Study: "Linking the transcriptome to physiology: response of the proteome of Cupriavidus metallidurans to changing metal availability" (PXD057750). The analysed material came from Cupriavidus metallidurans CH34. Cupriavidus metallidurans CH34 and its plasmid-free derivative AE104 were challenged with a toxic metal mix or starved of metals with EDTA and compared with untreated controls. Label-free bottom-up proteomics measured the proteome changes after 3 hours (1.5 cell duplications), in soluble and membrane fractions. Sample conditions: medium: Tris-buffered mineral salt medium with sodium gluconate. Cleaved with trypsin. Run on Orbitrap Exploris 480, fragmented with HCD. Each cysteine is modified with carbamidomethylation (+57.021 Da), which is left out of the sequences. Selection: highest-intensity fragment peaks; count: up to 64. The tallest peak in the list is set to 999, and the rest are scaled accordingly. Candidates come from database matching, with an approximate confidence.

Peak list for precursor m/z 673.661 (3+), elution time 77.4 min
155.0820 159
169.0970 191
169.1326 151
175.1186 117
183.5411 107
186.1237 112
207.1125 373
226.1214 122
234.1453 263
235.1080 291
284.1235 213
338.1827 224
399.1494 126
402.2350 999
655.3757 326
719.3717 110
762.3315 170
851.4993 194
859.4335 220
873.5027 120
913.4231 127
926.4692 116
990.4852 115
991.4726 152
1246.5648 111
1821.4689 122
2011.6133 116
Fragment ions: 234.1453 is y2; 402.2350 is y4; 655.3757 is y7; 859.4335 is y9; 990.4852 is y10; 235.1080 is b2; 207.1125 is a2; 155.0820 is GP internal; 169.0970 is PA internal; 284.1235 is DPA internal
Potential peptides:
1) AYANAGVDPAVMGM(ox)GPVPASK (confidence 90%)
Modifications: oxidation on M14; Chemical formula: C87H139N23O28S2; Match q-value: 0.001; Protein match: Acetyl-CoA acetyltransferase (Acetoacetyl-CoA thiolase) (phaA, Q1LNN6); Protein positions: 278-298; Observed mass: 2017.961 Da; Residues the ladder does not order: A1-Y2, A3-V11, G13-M14, G15-V17, P18-A19, S20-K21